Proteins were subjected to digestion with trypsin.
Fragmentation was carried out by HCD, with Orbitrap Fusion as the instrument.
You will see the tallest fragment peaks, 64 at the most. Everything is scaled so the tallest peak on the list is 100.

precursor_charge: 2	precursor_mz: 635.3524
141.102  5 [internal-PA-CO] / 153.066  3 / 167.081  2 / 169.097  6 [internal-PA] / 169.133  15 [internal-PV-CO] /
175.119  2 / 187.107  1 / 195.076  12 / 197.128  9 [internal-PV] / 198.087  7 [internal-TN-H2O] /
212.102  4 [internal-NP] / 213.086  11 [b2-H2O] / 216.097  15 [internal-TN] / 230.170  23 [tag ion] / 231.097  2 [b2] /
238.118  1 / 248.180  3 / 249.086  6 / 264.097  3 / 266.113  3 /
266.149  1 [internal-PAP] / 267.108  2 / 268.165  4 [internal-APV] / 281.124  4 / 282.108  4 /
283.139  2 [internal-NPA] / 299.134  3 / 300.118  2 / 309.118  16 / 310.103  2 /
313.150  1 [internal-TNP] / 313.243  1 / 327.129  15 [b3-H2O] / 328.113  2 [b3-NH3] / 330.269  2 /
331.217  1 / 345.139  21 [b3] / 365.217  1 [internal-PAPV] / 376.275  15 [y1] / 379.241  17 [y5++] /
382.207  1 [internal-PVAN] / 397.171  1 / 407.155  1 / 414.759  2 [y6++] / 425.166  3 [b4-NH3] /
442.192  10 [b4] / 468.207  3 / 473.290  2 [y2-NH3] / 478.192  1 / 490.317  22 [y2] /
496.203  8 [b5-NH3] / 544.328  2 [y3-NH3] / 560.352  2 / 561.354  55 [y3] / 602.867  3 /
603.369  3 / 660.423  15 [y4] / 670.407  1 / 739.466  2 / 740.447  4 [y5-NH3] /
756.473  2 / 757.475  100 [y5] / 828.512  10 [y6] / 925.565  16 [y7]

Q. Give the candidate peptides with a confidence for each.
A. (ac)-STNPAPVANK(tmt)
Match probability: 99%
Also possible: none close